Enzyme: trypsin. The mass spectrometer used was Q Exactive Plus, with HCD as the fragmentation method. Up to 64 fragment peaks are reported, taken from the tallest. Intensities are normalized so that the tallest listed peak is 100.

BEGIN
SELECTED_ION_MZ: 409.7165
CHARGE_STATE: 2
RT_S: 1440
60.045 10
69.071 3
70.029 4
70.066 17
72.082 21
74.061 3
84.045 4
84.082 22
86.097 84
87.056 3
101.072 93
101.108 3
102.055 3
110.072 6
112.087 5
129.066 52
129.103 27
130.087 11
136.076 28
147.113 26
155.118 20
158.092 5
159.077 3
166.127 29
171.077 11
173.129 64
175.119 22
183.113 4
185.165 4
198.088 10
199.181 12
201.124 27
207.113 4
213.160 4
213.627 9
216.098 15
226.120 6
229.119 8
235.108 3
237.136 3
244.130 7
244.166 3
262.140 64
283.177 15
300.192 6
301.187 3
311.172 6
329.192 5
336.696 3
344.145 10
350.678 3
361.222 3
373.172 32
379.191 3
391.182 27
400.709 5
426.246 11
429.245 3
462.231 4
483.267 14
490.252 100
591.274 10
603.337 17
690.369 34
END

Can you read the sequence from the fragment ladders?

The 2+ precursor ion, m/z 409.7165, has neutral mass 817.418 Da.

Reading the y ions from the C-terminus, with water plus a proton (19.018) as the start:
y1 147.113: +128.095 = K
y2 262.140: +115.027 = D
y3 391.182: +129.042 = E
y4 490.252: +99.070 = V
y5 603.337: +113.085 = L/I
y6 690.369: +87.032 = S
From the end of the y ladder to the whole peptide (MH+): 128.06 = a gap, perhaps Q, or A + G

Take a proton (1.007) as the start and read the b series from the N-terminus:
b 129.066: +128.059 = a gap, perhaps Q, or A + G
b 216.098: +87.032 = S

These singly charged ions give only part of the sequence: <128.059>SLVEDK. L is written for L/I.

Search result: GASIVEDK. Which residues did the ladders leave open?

Gap 128.059 -> GA (128.059)
The peptide's calculated mass is 817.418 Da.

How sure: 0.99
Marked peaks: 60.045 (Imm-S) | 72.082 (Imm-V) | 84.045 (Imm-E-H2O) | 84.082 (Imm-K-NH3) | 86.097 (Imm-L/I) | 101.072 (a2) | 101.108 (Imm-K) | 102.055 (Imm-E) | 129.066 (b2) | 129.103 (y1-H2O) | 130.087 (y1-NH3) | 147.113 (y1) | 159.077 (internal AS) | 173.129 (internal SI-CO) | 183.113 (internal SI-H2O) | 185.165 (internal IV-CO) | 198.088 (b3-H2O) | 201.124 (internal SI) | 213.160 (internal IV) | 216.098 (b3) | 229.119 (internal VE) | 244.130 (y2-H2O) | 262.140 (y2) | 300.192 (internal SIV) | 311.172 (b4-H2O) | 344.145 (internal VED) | 373.172 (y3-H2O) | 391.182 (y3) | 400.709 (precursor-H2O^2+) | 490.252 (y4) | 603.337 (y5) | 690.369 (y6)